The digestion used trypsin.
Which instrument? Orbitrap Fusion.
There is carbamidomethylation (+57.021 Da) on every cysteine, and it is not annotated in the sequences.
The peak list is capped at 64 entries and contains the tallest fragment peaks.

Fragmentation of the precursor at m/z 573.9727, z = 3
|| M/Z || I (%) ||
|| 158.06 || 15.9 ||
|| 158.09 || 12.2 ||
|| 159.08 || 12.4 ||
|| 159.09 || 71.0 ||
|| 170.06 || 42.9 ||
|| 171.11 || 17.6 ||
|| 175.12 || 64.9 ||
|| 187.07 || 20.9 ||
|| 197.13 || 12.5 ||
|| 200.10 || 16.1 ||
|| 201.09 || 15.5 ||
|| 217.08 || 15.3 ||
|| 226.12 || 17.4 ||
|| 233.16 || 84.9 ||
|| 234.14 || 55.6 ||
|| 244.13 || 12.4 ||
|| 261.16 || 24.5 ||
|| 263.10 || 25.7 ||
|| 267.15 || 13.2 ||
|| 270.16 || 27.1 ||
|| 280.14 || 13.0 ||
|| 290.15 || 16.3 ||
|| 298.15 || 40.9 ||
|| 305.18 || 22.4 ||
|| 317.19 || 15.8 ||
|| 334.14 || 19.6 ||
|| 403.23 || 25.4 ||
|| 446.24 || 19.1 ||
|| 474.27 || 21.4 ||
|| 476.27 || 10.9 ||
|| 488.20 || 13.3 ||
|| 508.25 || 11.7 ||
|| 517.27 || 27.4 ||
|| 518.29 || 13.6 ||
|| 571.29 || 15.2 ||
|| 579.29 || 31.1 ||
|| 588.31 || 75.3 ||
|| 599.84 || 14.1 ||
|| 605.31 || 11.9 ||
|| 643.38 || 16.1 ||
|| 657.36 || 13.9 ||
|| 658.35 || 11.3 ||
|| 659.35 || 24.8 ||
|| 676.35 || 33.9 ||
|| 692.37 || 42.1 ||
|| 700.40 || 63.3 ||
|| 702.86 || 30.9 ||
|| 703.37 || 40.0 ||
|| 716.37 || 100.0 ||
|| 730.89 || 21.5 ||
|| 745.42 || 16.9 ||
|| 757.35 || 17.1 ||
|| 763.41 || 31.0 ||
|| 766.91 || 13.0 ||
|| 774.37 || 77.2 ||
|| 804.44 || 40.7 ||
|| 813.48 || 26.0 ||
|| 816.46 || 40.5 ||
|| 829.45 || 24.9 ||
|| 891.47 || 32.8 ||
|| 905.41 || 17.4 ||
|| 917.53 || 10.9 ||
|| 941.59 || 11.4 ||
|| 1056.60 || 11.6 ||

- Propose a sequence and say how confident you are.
  AAHLDALAQIGAAAEAAR
Reliability: strong, 90%

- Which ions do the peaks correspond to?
  175.12 is y1 | 317.19 is y3 | 446.24 is y4 | 517.27 is y5 | 588.31 is y6 | 659.35 is y7 | 716.37 is y8 | 829.45 is y9 | 280.14 is b3 | 508.25 is b5 | 579.29 is b6 | 290.15 is b6^2+ | 692.37 is b7 | 763.41 is b8 | 891.47 is b9 | 158.09 is y1-17 | 200.10 is int GAA
Likely interfering peptide: WKTDEAAIKAELESK/3 at m/z 573.64, with 234.14 is y2 | 476.27 is y4 | 605.31 is y5 | 676.35 is y6 | 804.44 is y7 | 917.53 is y8